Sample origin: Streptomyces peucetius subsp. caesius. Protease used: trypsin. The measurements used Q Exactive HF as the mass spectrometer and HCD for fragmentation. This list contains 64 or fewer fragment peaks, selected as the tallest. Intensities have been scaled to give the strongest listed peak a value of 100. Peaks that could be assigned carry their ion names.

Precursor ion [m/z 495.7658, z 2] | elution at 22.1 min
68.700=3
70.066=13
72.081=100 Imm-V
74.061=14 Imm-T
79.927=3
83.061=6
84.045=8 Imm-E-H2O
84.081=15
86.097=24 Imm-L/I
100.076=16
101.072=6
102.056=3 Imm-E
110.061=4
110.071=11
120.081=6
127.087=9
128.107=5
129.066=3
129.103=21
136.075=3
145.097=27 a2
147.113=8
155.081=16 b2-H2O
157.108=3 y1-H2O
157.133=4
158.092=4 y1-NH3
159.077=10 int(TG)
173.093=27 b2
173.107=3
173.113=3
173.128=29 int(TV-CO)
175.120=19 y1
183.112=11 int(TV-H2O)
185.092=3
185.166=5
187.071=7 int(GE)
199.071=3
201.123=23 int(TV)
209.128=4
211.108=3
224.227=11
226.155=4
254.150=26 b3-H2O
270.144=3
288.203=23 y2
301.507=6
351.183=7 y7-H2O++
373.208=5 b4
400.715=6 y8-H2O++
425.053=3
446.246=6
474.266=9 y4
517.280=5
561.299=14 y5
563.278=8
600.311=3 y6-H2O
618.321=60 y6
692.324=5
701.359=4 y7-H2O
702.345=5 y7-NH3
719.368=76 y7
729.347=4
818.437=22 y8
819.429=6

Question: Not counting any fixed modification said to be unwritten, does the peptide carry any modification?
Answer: No, nothing to report.

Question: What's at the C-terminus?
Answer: R, arginine.

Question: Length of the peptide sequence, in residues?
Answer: The peptide is 10 residues long.

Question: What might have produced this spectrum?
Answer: ATVTGSGELR
Certainty: confident

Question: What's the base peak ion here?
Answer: The peak at m/z 72.081 is Imm-V: the immonium ion of valine.

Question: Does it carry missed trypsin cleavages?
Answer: Missed sites: 0.

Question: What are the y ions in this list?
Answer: y1, y2, y4, y5, y6, y7 and y8.

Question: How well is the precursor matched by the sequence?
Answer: The mass error is +2.9 ppm, as the calculated m/z is 495.7644.